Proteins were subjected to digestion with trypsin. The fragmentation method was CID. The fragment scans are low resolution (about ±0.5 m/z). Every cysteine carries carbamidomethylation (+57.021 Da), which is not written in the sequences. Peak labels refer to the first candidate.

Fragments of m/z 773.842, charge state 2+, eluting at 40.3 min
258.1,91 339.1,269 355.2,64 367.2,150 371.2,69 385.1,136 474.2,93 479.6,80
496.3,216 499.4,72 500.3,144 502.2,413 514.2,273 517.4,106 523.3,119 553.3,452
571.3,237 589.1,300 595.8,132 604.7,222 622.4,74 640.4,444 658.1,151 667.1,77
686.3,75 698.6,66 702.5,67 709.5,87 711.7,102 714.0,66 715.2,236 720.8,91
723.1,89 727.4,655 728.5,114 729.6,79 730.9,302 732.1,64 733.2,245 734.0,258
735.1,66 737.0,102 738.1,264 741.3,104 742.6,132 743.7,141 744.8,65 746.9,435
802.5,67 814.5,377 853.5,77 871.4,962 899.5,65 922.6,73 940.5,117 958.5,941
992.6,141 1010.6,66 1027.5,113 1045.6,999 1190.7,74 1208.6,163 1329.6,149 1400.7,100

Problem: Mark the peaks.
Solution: 1045.6: y11; 871.4: y9; 958.5: y10; 727.4: y7; 553.3: y5; 640.4: y6; 502.2: b3; 814.5: y8; 589.1: b4; 339.1: b2; 733.2: b6; 571.3: b4-H2O; 715.2: b6-H2O; 604.7: y12++; 1208.6: y12; 1329.6: b12; 595.8: y12-H2O++; 523.3: y11++; 940.5: y10-H2O; 728.5: y7 isotope; 1027.5: y11-H2O; 1400.7: b13; 474.2: a3; 853.5: y9-H2O; 686.3: y13++; 622.4: y6-H2O; 1190.7: y12-H2O; 355.2: y3

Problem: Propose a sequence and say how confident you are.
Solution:
#1 (fo)-FYYSSGSSSPTHAK - probable

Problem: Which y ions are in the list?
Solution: y3, y5, y6, y7, y8, y9, y10, y11, y12 and y13.

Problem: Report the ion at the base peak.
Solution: The annotation at m/z 1045.6 is y11, which stands for the last 11 residues (SSGSSSPTHAK), charge 1+.